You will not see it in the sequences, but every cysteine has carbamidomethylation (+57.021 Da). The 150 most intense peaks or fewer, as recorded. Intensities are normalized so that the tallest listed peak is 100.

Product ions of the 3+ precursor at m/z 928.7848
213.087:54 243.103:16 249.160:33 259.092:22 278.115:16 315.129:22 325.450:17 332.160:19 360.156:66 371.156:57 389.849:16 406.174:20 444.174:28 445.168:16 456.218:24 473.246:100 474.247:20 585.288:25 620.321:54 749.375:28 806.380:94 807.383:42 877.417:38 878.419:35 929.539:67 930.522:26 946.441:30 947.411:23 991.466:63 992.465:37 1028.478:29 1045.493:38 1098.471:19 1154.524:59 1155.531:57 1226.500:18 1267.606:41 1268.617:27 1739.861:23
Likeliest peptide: NAEEIQNFVPDFIIYNAGEFPSNR
Conf.: good, 90%
Close rivals: nothing close
PTMs: none; Chemical formula: C126H182N32O40; Calculated mass: 2783.3191 Da; Precursor mass error: +4.8 ppm
Interpreted peaks: y4 at 473.25 | y7 at 806.38 | int. PDF at 360.16 | y9 at 991.47 | y10 at 1154.52 | y10 iso1 at 1155.53 | int. PD at 213.09 | y5 at 620.32 | y7 iso1 at 807.38 | y11 at 1267.61 | b9 at 1045.49 | y8 at 877.42 | y9 iso1 at 992.47 | y8 iso1 at 878.42 | b8 at 946.44 | b9-17 at 1028.48 | b4 at 444.17 | y11 iso1 at 1268.62 | y4-17 at 456.22 | y15 at 1739.86 | b3 at 315.13 | int. EE at 259.09 | int. YNAG at 406.17 | y4 iso1 at 474.25 | int. FPS at 332.16 | int. YN at 278.12

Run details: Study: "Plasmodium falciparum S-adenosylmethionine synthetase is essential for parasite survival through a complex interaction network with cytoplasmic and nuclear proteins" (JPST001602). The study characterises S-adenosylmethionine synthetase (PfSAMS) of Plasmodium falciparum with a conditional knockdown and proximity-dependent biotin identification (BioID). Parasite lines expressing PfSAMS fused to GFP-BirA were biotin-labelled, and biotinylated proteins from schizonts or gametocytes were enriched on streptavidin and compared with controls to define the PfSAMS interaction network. Recorded for this sample: organism: Plasmodium falciparum; strain: NF54; extract: streptavidin pull-down of biotinylated proteins; method: nanoLC-MS/MS Orbitrap Exploris 480 DDA positive mode. The protein sample was treated with trypsin for digestion. The method of fragmentation was HCD.